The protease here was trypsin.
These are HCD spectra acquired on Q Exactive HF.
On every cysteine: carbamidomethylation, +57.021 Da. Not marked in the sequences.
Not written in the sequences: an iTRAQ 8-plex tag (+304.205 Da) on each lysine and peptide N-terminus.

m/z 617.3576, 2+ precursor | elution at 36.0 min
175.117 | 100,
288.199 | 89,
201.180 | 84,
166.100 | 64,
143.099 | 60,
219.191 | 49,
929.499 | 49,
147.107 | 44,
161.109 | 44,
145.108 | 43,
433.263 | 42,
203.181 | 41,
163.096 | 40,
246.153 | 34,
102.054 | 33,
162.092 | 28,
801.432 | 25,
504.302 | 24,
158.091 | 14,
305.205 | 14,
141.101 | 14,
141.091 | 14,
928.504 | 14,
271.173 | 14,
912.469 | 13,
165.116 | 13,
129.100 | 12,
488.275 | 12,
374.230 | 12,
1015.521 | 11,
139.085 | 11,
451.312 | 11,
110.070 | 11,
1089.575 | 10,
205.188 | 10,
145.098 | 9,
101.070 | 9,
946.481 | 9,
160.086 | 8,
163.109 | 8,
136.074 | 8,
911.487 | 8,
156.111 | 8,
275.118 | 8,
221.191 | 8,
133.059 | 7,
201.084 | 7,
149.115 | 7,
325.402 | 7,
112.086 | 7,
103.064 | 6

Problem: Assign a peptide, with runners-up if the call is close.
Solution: QAIEAEIR
Assignment confidence: 98%

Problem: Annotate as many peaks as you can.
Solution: imm. Q 101.070; imm. E 102.054; imm. R-NH3 112.086; y1-NH3 158.091; y1 175.117; y2-NH3 271.173; y2 288.199; whole tag 305.205; b1 433.263; y4 488.275; b2 504.302; y7 801.432; b6-H2O 928.504